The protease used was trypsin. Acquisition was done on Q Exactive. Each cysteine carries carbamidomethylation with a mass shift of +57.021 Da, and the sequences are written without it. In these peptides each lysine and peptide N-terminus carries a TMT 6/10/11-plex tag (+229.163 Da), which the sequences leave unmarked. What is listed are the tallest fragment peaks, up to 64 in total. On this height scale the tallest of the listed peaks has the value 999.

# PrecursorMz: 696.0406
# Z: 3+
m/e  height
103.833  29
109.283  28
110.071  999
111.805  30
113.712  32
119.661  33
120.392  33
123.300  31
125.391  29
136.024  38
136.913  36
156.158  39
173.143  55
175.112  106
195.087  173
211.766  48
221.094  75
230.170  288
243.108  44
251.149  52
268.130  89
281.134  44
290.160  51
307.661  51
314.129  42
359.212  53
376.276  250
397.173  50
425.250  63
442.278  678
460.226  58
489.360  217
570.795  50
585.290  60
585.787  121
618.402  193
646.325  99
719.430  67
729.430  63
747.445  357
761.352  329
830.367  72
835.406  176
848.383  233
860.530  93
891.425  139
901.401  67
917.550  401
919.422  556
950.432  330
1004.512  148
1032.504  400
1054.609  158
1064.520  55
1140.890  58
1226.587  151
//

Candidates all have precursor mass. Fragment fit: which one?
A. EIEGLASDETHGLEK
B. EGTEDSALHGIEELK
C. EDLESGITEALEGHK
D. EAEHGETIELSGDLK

(B)
Per candidate, the matched b and y ions number 3 for A, 15 for B, 2 for C and 3 for D.

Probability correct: 0.99
What each peak is: {"immonium H": 110.071, "int HG": 195.087, "intact tag": 230.170, "int LH": 251.149, "b1": 359.212, "y1": 376.276, "y2": 489.360, "b9 2+": 585.290, "y3": 618.402, "b4": 646.325, "y4-H2O": 729.430, "y4": 747.445, "b5": 761.352, "b6-H2O": 830.367, "b6": 848.383, "y5": 860.530, "a7": 891.425, "y6": 917.550, "b7": 919.422, "a8": 1004.512, "b8": 1032.504, "y7": 1054.609, "b10": 1226.587}